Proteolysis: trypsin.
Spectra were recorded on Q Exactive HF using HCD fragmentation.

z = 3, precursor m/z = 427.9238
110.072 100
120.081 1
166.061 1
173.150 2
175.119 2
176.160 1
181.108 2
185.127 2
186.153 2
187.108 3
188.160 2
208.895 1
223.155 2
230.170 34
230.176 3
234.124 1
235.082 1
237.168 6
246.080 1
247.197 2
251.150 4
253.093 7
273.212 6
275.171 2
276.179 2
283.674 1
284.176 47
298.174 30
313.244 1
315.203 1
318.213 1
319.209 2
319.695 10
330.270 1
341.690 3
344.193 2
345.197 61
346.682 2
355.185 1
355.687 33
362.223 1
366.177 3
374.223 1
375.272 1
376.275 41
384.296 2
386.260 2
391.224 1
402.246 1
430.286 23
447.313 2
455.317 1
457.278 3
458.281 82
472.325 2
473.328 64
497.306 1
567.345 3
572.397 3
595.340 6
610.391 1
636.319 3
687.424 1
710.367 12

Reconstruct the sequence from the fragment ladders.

For the precursor at m/z 427.9238 in charge state 3+, the neutral mass is 1280.750 Da.

Take water plus a proton (19.018) as the start and read the y series from the C-terminus:
y1 376.275: +357.257 = K(+229.16)
y2 473.328: +97.053 = P
y3 572.397: +99.069 = V
y4 687.424: +115.027 = D
Gap from the last y ion to MH+: 594.33 = an unassigned stretch

b ions read from the N-terminal end; the starting point is a proton (1.007):
b1 345.197: +344.190 = D with the terminal +229.16
b2 458.281: +113.084 = L/I
b3 595.340: +137.059 = H
b4 710.367: +115.027 = D
(MH+ - H2O) less the final b ion: 553.38 = an unassigned stretch

[+229.1629]-DLHDVPK[+229.1629], calculated mass 1280.749 Da, is the peptide that was matched. Note that the steps do not separate L from I.

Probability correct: 99%
Peak assignments:
m/z 110.072: H immonium
m/z 223.155: int LH-CO
m/z 230.170: tag ion
m/z 237.168: y2++
m/z 251.150: int LH
m/z 253.093: int HD
m/z 298.174: b3++
m/z 345.197: b1
m/z 346.682: b4-H2O++
m/z 355.687: b4++
m/z 366.177: int LHD
m/z 376.275: y1
m/z 430.286: a2
m/z 455.317: y2-H2O
m/z 458.281: b2
m/z 473.328: y2
m/z 567.345: a3
m/z 572.397: y3
m/z 595.340: b3
m/z 687.424: y4
m/z 710.367: b4